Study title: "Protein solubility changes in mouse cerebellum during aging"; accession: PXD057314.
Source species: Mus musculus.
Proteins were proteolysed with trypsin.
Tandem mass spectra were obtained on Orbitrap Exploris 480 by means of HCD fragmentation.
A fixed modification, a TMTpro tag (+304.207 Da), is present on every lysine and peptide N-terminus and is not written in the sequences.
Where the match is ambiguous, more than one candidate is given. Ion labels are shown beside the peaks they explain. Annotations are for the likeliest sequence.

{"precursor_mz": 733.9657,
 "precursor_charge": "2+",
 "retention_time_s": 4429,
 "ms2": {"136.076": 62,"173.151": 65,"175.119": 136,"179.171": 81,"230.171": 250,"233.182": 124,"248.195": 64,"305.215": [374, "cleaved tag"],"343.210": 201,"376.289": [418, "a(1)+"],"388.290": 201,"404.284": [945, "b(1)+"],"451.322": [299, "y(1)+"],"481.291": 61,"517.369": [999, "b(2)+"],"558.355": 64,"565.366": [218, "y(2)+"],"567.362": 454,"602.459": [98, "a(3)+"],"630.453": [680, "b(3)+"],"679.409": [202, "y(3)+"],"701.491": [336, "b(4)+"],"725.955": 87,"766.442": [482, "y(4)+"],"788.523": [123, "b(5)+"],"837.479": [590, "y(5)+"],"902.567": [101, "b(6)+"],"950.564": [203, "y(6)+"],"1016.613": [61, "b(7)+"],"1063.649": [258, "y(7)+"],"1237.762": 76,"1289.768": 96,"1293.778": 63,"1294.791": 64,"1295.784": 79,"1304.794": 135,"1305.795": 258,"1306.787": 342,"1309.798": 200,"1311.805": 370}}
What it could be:
1. VLIASNNK	secure
Modifications: only the fixed ones
Elemental formula: C53[13C]14H117N13[15N]4O18
Theoretical neutral mass: 1465.9114 Da
Precursor mass error: +3.7 ppm
Explained intensity: 64%
Cleavages seen: 7 of 7
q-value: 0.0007
Precursor neutral mass: 1465.917 Da
Residues the ladder does not order: none